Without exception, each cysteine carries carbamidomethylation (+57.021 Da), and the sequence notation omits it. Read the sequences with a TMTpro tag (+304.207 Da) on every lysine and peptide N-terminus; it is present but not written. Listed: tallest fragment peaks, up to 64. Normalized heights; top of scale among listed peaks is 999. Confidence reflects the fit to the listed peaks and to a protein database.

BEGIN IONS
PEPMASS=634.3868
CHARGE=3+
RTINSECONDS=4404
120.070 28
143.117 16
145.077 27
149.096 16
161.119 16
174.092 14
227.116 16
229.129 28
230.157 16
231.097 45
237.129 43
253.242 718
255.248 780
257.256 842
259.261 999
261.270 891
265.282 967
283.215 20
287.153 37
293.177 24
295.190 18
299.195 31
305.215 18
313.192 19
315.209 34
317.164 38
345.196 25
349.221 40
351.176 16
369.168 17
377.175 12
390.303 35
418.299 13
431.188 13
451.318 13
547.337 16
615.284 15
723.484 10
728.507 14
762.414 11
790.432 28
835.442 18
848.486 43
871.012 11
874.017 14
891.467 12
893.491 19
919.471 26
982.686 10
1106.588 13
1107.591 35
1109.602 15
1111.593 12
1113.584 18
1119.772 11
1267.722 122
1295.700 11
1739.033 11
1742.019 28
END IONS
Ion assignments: 305.215 (tag ion), 390.303 (a(1)+), 418.299 (b(1)+), 451.318 (y(1)+), 547.337 (b(2)+), 790.432 (b(4)+), 891.467 (a(5)+), 919.471 (b(5)+), 982.686 (y(3)+)
Peptide call: IENEEVKK - 0.90
PTMs: only the fixed ones
Molecular formula: C66[13C]21H148N14[15N]6O25
Explained intensity: 3%
Bonds covered: 5 of 7

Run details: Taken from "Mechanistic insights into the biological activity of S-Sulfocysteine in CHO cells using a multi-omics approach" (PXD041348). Organism: Cricetulus griseus. Recorded for this sample: run type: fraction series; strain: CHO-K1 GS; material: cells; extract: tryptic peptides, high pH reversed-phase fraction; fraction: fraction 2. Digestion enzyme: trypsin. Instrument of acquisition: timsTOF Pro.